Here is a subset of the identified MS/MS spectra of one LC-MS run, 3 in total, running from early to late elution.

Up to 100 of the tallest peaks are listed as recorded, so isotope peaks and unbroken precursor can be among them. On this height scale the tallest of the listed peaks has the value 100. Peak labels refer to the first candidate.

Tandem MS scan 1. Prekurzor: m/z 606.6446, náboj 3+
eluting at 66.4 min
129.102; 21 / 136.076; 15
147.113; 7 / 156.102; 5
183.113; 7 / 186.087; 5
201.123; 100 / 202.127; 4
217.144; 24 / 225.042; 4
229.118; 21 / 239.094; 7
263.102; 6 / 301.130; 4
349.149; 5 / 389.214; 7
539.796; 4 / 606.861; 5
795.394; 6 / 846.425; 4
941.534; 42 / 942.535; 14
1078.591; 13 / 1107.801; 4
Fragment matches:
y1 147.113
y4 389.214
y9 941.534
y10 1078.591
y10 2+ 539.796
y14 2+ 795.394
b2 229.118
y1-H2O 129.102
a2 201.123
int. AN 186.087
int. YH 301.130
int. ANY 349.149
imm(Y) 136.076
a2 isotope 202.127
y9 isotope 942.535
Top hit: DLANYYHPIQTLGNAK - high, 90%
PTMs: none
Error: +0.6 ppm
Source protein: YfhO family protein (IGS65_007115, A0AAX1K1C3)
Observed mass: 1816.912 Da
Order not shown by the fragments: D1-L2, A3-Y6, P8-L12, G13-A15

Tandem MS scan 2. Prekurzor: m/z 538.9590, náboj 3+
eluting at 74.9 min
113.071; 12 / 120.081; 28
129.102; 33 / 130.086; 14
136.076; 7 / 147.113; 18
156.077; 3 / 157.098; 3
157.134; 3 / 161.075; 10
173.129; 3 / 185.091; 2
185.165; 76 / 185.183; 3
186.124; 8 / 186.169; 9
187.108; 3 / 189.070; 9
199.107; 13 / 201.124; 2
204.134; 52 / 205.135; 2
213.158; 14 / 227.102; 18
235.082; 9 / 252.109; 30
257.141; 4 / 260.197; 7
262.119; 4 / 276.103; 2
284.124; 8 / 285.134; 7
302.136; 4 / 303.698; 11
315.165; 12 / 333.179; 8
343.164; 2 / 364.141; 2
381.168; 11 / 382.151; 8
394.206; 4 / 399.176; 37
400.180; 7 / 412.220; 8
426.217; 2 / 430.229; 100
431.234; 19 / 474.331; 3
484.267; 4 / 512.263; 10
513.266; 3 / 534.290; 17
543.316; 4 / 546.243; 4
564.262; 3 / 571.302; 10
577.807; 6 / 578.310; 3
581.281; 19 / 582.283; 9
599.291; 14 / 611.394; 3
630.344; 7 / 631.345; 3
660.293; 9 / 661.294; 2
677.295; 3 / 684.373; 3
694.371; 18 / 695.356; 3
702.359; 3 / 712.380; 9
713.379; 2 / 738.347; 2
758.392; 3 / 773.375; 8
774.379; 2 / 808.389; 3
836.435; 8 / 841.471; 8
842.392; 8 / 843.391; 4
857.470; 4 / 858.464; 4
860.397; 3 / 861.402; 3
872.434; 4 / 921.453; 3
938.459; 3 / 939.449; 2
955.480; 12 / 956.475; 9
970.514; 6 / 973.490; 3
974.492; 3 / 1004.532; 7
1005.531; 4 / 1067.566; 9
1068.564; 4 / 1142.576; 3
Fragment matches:
y1 147.113
y2 204.134
y3 333.179
y4 430.229
y5 543.316
y6 630.344
y8 857.470
y9 1004.532
y10 2+ 571.302
b2 213.158
b6 758.392
b7 872.434
y1-H2O 129.102
y1-NH3 130.086
y2-H2O 186.124
y2-NH3 187.108
y3-H2O 315.165
y4-H2O 412.220
b8-H2O 2+ 484.267
a2 185.165
int. LS-CO 173.129
int. PE-CO 199.107
int. LS 201.124
int. PE 227.102
int. NH 252.109
int. HF-CO 257.141
int. FN 262.119
int. PEG 284.124
int. HF 285.134
int. FNH 399.176
int. IFNH 512.263
int. FNHF 546.243
imm(F) 120.081
a2 isotope 186.169
y2 isotope 205.135
int. FNH isotope 400.180
y4 isotope 431.234
int. IFNH isotope 513.266
y6 isotope 631.345
y9 isotope 1005.531
Top hit: VIFNHFNLSIPEGK - very high, 99%
PTMs: none
Error: -0.9 ppm
Source protein: Amino acid ABC transporter ATP-binding protein (IGS65_002405, A0AAX1K3Q5)
Observed mass: 1613.855 Da
Order not shown by the fragments: V1-I2, F3-N4

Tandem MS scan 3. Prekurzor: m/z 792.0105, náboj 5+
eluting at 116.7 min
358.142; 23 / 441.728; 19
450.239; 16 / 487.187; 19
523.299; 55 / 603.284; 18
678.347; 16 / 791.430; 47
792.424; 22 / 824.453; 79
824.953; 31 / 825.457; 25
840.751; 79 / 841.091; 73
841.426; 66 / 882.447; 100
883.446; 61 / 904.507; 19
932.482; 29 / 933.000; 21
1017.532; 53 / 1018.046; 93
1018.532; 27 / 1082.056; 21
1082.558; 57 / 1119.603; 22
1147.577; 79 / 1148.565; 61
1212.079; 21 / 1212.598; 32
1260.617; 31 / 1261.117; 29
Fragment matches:
y4 523.299
y7 882.447
y7 2+ 441.728
y14 2+ 824.453
y16 2+ 932.482
y18 2+ 1017.532
y19 2+ 1082.056
y20 2+ 1147.577
y21 2+ 1212.079
y22 2+ 1260.617
y22 3+ 840.751
b6 678.347
b8 904.507
b11 1119.603
int. PEM 358.142
y14 2+ isotope 824.953
y14 2+ 2nd isotope 825.457
y22 3+ isotope 841.091
y22 3+ 2nd isotope 841.426
y7 isotope 883.446
y22 2+ isotope 1261.117
Top hit: IDKYSAILGSAIGFPEMEGLTDTRPLANLPFDGKYR - high, 90%
PTMs: none
Error: -0.7 ppm
Source protein: Glucose-1-phosphate adenylyltransferase subunit GlgD (glgD, A0AAX1K3I5)
Observed mass: 3955.016 Da
Order not shown by the fragments: I1-A6, G9-A11, I12-F14, G19-L20, T21-D22, T23-L29, P30-D32, G33-R36

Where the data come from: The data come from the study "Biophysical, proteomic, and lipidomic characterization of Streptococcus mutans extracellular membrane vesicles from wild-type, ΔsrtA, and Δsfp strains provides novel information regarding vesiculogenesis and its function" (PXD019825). This one is from Streptococcus mutans serotype C. The sample: material: cytoplasmic membrane; medium: Terleckyj defined medium; genotype: sfp deletion. The digest was prepared with trypsin. Spectra were acquired on Q Exactive HF.